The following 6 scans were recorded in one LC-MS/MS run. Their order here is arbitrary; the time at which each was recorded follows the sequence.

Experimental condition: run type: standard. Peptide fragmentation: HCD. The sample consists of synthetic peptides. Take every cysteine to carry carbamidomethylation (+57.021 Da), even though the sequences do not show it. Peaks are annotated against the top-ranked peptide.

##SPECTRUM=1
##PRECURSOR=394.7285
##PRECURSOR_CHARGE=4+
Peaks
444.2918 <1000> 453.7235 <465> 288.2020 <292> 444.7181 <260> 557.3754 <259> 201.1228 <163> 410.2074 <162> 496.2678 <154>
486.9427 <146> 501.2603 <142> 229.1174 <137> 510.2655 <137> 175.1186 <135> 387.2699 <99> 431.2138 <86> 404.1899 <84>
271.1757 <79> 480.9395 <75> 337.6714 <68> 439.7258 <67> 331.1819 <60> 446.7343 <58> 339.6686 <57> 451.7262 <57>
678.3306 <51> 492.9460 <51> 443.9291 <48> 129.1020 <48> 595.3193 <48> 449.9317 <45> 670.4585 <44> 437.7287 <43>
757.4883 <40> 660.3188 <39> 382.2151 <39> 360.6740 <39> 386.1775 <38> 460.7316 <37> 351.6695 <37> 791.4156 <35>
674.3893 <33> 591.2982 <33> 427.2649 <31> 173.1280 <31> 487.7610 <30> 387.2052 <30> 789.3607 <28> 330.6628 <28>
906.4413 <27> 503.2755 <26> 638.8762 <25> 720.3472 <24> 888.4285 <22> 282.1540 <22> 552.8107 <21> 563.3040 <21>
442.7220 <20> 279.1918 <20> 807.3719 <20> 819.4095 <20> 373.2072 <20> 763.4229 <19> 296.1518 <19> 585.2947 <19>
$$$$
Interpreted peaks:
ion	m/z
y1	175.1186
y2	288.2020
y3	387.2699
y4	444.2918
y5	557.3754
y5^2+	279.1918
y6	670.4585
y7	757.4883
y11^2+	638.8762
y12^2+	674.3893
y12^3+	449.9317
y13^3+	492.9460
b2	229.1174
b5	585.2947
b7	819.4095
b7^2+	410.2074
b8	906.4413
b8^2+	453.7235
b9^2+	510.2655
b11^2+	595.3193
y2-NH3	271.1757
y4-NH3	427.2649
b8-H2O	888.4285
b8-H2O^2+	444.7181
b9-H2O^2+	501.2603
a2	201.1228
a7	791.4156
Peptide: VEAERPHSLIGVIR [99%]
tR = 26.7 min

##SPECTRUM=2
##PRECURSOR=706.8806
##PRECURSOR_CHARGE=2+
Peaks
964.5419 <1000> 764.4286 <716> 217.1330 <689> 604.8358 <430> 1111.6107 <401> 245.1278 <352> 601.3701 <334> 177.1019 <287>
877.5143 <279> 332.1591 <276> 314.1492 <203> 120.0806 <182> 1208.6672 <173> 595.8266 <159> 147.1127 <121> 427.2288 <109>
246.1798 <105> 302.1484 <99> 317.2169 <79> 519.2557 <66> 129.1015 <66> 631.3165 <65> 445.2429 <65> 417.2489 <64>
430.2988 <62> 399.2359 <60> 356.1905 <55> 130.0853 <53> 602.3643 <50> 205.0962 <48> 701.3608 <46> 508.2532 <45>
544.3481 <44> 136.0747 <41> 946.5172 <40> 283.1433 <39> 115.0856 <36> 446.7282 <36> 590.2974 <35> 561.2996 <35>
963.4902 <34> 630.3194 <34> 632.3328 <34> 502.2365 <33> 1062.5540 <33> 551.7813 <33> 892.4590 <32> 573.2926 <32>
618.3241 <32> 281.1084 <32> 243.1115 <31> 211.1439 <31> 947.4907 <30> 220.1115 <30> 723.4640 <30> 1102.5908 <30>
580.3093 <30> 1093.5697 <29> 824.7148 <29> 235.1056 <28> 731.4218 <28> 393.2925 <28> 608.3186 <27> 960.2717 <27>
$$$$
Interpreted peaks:
ion	m/z
y1	147.1127
y2	246.1798
y3	317.2169
y4	430.2988
y5	544.3481
y6	601.3701
y7	764.4286
y8	877.5143
y9	964.5419
y10	1111.6107
y11	1208.6672
y11^2+	604.8358
b2	205.0962
b3	302.1484
y1-H2O	129.1015
y1-NH3	130.0853
y11-H2O^2+	595.8266
b6-H2O	631.3165
a2	177.1019
internal FP-CO	217.1330
internal FS	235.1056
internal FP	245.1278
internal PFS-H2O	314.1492
internal PFS	332.1591
internal GNLA	356.1905
internal PFSI	445.2429
immonium F	120.0806
immonium Y	136.0747
Peptide: GFPFSIYGNLAVK [99%]
tR = 55.1 min

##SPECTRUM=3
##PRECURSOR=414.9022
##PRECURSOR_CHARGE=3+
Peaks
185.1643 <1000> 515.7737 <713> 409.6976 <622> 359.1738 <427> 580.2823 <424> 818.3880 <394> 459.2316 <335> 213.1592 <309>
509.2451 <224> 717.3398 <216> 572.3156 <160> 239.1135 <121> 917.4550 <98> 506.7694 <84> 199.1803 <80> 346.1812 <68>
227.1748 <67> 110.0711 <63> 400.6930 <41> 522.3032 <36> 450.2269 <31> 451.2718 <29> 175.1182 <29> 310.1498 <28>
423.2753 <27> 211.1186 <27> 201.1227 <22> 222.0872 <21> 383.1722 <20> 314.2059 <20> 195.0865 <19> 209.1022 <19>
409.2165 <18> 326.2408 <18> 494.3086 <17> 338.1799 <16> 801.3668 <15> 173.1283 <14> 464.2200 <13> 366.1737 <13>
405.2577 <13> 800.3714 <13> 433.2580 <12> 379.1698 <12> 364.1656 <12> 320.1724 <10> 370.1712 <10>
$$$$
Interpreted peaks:
ion	m/z
y1	175.1182
y3	346.1812
y4	509.2451
y5	580.2823
y6	717.3398
y6^2+	359.1738
y7	818.3880
y7^2+	409.6976
y8	917.4550
y8^2+	459.2316
y9^2+	515.7737
y10^2+	572.3156
b2	213.1592
b3	326.2408
y7-H2O	800.3714
y7-NH3	801.3668
y7-H2O^2+	400.6930
y8-H2O^2+	450.2269
y9-H2O^2+	506.7694
a2	185.1643
internal VT-CO	173.1283
internal II-CO	199.1803
internal VT	201.1227
internal HA	209.1022
internal TH-CO	211.1186
internal II	227.1748
internal TH	239.1135
internal THA	310.1498
internal IVT	314.2059
internal VTH-H2O	320.1724
internal VTH	338.1799
internal VTHA	409.2165
immonium H	110.0711
Peptide: VIIVTHAYGNR [99%]
tR = 28.5 min

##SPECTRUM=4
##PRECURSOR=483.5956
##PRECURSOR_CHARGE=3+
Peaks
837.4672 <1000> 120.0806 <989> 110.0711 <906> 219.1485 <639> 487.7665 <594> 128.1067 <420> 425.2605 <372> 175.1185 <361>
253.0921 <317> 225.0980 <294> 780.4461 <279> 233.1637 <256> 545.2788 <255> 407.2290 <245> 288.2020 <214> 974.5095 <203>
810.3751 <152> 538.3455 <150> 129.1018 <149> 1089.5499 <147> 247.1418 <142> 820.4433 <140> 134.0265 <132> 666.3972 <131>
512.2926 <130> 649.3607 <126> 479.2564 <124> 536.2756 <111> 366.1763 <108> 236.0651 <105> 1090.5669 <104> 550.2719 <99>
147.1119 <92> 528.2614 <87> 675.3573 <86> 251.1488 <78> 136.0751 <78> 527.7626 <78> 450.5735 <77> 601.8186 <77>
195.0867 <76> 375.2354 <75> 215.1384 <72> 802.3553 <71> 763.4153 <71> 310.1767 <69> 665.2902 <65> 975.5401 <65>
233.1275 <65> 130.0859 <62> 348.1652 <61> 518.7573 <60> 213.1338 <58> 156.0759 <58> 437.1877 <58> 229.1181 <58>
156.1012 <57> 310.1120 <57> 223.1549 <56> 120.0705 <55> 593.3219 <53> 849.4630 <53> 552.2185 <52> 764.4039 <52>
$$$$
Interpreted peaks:
ion	m/z
y1	175.1185
y2	288.2020
y3	425.2605
y3^2+	213.1338
y4	538.3455
y5	666.3972
y6	780.4461
y7	837.4672
y8^2+	487.7665
y9	1089.5499
y9^2+	545.2788
y10^2+	601.8186
y11^2+	675.3573
y11^3+	450.5735
b2	247.1418
y6-NH3	763.4153
y7-NH3	820.4433
y8-NH3^2+	479.2564
y9-H2O^2+	536.2756
a2	219.1485
internal HG	195.0867
internal LH-CO	223.1549
internal DH-CO	225.0980
internal ID	229.1181
internal LH	251.1488
internal DH	253.0921
internal DHG	310.1120
internal IDH	366.1763
internal HGNQ	437.1877
immonium H	110.0711
immonium F	120.0806
Peptide: VFIDHGNQLHIR [99%]
tR = 25.0 min

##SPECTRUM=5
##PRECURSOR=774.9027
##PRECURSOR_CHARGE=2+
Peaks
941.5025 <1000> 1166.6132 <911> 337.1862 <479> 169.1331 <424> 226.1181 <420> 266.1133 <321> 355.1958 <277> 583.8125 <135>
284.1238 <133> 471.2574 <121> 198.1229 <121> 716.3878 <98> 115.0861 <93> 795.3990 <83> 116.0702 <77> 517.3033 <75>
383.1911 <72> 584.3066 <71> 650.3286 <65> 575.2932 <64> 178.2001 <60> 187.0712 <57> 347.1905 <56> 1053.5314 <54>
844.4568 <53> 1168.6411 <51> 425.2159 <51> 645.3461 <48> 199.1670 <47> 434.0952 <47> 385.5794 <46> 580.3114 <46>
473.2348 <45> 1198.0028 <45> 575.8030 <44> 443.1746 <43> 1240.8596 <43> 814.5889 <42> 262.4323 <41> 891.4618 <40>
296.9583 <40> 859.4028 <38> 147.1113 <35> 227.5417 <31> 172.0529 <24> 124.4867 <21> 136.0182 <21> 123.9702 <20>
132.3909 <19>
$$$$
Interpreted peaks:
ion	m/z
y1	147.1113
y3	347.1905
y5	517.3033
y6	645.3461
y7	716.3878
y8	844.4568
y9	941.5025
y9^2+	471.2574
y11	1166.6132
y11^2+	583.8125
b2	187.0712
b3	284.1238
b4	383.1911
y11-NH3^2+	575.2932
b3-H2O	266.1133
a4	355.1958
internal PQ-CO	198.1229
internal PQ	226.1181
internal QPQA	425.2159
internal PQPQAQ	650.3286
Peptide: EGPVPQPQAQGLAEK [99%]
tR = 28.3 min

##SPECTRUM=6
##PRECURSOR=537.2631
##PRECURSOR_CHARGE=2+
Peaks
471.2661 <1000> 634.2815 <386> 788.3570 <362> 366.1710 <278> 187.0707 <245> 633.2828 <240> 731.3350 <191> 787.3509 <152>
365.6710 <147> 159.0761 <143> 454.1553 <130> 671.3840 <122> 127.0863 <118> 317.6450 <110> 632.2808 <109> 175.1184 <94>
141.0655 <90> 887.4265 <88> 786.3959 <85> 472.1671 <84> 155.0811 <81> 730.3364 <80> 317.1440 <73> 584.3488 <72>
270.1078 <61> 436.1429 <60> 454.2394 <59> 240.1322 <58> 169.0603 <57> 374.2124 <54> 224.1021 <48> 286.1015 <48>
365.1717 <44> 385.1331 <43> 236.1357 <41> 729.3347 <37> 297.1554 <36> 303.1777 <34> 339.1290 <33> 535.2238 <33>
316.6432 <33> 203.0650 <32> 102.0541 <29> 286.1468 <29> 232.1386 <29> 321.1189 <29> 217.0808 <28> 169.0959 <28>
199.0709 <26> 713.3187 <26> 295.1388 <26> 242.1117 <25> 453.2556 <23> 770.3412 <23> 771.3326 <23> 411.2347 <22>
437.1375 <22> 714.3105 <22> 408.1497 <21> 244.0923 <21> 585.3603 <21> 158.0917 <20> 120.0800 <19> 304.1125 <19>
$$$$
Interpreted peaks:
ion	m/z
y1	175.1184
y2	232.1386
y3	303.1777
y4	374.2124
y5	471.2661
y5^2+	236.1357
y6	584.3488
y7	671.3840
y8	786.3959
b2	187.0707
y1-NH3	158.0917
y3-NH3	286.1468
y5-NH3	454.2394
b2-H2O	169.0603
b3-H2O	270.1078
b4-H2O	385.1331
b5-H2O	472.1671
a1	102.0541
a2	159.0761
internal PAA	240.1322
internal TDS-H2O	286.1015
internal PAAG	297.1554
internal TDS	304.1125
Peptide: EGTDSIPAAGR [99%]
tR = 21.1 min